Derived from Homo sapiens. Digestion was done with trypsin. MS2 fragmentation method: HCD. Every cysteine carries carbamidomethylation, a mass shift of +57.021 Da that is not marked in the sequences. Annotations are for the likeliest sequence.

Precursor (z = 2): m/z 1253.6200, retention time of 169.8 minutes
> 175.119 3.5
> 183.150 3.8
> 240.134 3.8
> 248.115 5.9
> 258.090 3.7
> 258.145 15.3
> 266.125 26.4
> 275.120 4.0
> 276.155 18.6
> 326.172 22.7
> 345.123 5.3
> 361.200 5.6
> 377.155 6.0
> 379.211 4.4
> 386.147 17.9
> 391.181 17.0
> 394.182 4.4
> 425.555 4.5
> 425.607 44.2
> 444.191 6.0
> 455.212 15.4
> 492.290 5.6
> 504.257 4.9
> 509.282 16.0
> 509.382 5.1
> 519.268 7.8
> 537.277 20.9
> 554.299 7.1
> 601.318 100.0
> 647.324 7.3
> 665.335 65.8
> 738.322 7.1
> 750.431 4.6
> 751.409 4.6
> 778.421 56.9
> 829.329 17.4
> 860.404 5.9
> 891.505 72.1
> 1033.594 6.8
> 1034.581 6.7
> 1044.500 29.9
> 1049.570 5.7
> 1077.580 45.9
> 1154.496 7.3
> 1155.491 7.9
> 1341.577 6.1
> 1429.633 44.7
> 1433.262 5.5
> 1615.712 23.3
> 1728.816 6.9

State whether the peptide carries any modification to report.
No, none to report.

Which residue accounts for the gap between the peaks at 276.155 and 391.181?
Gap 115.026: aspartate (D), residue mass 115.027.

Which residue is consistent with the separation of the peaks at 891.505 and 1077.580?
A residue mass of 186.079, that of tryptophan (W), matches the observed gap of 186.075.

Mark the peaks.
  258.090 internal-PC
  258.145 y2-H2O
  266.125 internal-QH
  276.155 y2
  326.172 internal-PLD
  345.123 internal-PSC
  379.211 internal-LQH
  386.147 internal-PCQ
  391.181 y3
  394.182 internal-QHQ
  444.191 internal-PSCV
  455.212 internal-PLDE
  492.290 internal-HQII
  509.282 a5
  519.268 b5-H2O
  537.277 b5
  601.318 y5
  647.324 b6-H2O
  665.335 b6
  778.421 b7
  891.505 b8
  1044.500 y9
  1077.580 b9
  1429.633 y12
  1615.712 y13
  1728.816 y14

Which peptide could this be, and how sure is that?
TGLQHQIIWPCQPSCVPLDEK 99%

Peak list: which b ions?
b5, b6, b7, b8 and b9.

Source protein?
Arylsulfatase B (ARSB, P15848), residues 107 to 127.